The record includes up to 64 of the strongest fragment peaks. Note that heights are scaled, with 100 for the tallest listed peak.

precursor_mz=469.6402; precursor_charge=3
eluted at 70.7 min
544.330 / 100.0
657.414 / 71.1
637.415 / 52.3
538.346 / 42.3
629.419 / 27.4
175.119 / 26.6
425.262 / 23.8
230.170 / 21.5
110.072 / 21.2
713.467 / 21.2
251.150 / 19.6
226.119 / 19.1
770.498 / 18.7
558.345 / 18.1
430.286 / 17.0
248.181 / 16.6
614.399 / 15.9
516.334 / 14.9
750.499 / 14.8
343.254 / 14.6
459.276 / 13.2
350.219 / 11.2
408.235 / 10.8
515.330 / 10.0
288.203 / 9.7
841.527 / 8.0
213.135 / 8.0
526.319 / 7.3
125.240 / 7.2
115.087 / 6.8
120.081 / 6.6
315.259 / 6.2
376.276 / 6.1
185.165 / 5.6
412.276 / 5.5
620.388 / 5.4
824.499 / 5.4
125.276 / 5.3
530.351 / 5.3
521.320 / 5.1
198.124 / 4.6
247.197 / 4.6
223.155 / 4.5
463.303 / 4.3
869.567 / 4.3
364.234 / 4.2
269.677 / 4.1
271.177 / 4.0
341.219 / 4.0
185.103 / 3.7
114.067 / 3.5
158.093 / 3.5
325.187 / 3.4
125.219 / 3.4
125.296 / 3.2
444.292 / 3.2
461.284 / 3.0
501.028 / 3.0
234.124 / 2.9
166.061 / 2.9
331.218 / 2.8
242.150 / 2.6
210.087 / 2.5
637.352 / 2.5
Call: [TMT6plex]-ISNLLVLHLR [0.99]
Modified residues: a TMT 6/10/11-plex tag on the N-terminus
Mass error: +1.1 ppm
Matched intensity: 73%
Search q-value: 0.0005
Precursor neutral mass: 1405.899 Da
Stretches of unproven order: none
Matched peaks: 544.330 b3 | 657.414 b4 | 637.415 y5 | 538.346 y4 | 629.419 a4 | 175.119 y1 | 425.262 y3 | 230.170 cleaved tag | 110.072 immonium H | 251.150 internal LH | 770.498 b5 | 430.286 b2 | 516.334 a3 | 750.499 y6 | 343.254 b1 | 350.219 internal VLH | 408.235 y3-NH3 | 288.203 y2 | 213.135 y3++ | 526.319 b3-H2O | 315.259 a1 | 412.276 b2-H2O | 620.388 y5-NH3 | 521.320 y4-NH3 | 223.155 internal LH-CO | 463.303 internal LVLH | 869.567 b6 | 364.234 internal LHL | 269.677 y4++ | 271.177 y2-NH3 | 341.219 internal NLL | 158.093 y1-NH3

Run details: The sample comes from Gadus morhua. The digesting enzyme was trypsin. Recorded with HCD fragmentation (instrument: Q Exactive).